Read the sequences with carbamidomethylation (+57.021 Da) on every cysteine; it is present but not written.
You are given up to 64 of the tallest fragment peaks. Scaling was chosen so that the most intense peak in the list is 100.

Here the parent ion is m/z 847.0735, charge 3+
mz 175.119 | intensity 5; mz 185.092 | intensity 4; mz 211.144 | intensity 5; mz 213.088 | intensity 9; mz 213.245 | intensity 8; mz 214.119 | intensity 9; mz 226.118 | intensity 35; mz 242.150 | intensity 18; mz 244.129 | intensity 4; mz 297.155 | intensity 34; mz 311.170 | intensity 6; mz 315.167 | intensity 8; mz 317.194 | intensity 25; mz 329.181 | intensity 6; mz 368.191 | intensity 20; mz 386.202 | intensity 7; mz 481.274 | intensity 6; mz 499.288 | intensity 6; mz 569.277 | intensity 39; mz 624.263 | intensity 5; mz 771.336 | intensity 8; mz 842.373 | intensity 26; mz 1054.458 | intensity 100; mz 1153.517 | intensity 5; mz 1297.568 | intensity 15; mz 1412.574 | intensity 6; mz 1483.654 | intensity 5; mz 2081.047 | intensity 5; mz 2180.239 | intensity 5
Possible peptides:
* AAATALQSLQTADGSVPDASDHDAAR - almost certain
Precursor error: +1.6 ppm | Share of listed intensity explained: 92% | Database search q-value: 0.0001 | Precursor neutral mass: 2538.199 Da | Order taken from the database: Q7-T11, A12-D13, G14-S15, P17-D18, S20-D21, H22-D23
Ions assigned: 1054.458 y10+ | 569.277 y5+ | 226.118 internal-AAT-H2O | 297.155 b4-H2O+ | 842.373 y8+ | 317.194 y3+ | 368.191 b5-H2O+ | 242.150 internal-LQ | 1297.568 y13+ | 214.119 b3+ | 213.088 internal-PD | 315.167 b4+ | 771.336 y7+ | 386.202 b5+ | 499.288 b6+ | 329.181 internal-LQS | 481.274 b6-H2O+ | 311.170 internal-LQS-H2O | 1153.517 y11+ | 175.119 y1+ | 1483.654 y15+ | 244.129 internal-AAT | 185.092 internal-PD-CO

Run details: In terms of species, the sample is from Microbacterium sp. LEw-1055. Sample details: strain: Viu22. Protein digestion was performed with trypsin. Spectra from Q Exactive HF.